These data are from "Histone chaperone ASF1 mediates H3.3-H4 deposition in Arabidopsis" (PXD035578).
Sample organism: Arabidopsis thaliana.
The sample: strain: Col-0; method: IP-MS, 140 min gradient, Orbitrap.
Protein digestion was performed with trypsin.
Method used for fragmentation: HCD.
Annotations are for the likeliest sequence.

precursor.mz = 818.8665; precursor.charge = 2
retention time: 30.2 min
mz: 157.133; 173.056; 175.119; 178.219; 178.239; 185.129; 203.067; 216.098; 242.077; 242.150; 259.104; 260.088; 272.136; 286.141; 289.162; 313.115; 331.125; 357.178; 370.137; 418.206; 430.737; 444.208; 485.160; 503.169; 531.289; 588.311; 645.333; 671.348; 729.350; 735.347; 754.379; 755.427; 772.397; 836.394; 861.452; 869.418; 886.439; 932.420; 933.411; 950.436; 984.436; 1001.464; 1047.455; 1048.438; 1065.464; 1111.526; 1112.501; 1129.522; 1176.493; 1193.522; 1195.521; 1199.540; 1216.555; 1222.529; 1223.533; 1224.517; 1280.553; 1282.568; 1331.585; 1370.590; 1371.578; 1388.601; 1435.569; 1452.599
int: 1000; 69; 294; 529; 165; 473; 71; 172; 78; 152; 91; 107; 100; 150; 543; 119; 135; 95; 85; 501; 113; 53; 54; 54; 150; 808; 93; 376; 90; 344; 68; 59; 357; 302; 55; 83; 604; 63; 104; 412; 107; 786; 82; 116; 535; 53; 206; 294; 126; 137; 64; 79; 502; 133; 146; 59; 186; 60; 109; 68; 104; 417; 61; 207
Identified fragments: 175.119 [y1]; 289.162 [y2]; 418.206 [y3]; 531.289 [y4]; 588.311 [y5]; 735.347 [y6]; 836.394 [y7]; 950.436 [y8]; 1065.464 [y9]; 1193.522 [y10]; 1280.553 [y11]; 1452.599 [y13]; 185.129 [b2]; 242.150 [b3]; 357.178 [b4]; 444.208 [b5]; 272.136 [y2-17]; 671.348 [y6-64]; 772.397 [y7-64]; 886.439 [y8-64]; 932.420 [y8-18]; 933.411 [y8-17]; 1001.464 [y9-64]; 1047.455 [y9-18]; 1048.438 [y9-17]; 1129.522 [y10-64]; 1176.493 [y10-17]; 1216.555 [y11-64]; 1331.585 [y12-64]; 1388.601 [y13-64]; 1435.569 [y13-17]; 157.133 [a2]; 173.056 [internal-GD]; 203.067 [internal-DS]; 216.098 [internal-SQ]; 242.077 [internal-GDS-18]; 260.088 [internal-GDS]; 286.141 [internal-LGD]; 313.115 [internal-DSQ-18]; 331.125 [internal-DSQ]
ID: ALGDSQDNTM(+15.99)GLENR (confident, 99%)
Chemical formula: C63H105N21O28S
Monoisotopic mass: 1635.7159 Da
Precursor error: +1.6 ppm
Share of listed intensity explained: 81%
Precursor neutral mass: 1635.718 Da
Specificity: one end was not made by the enzyme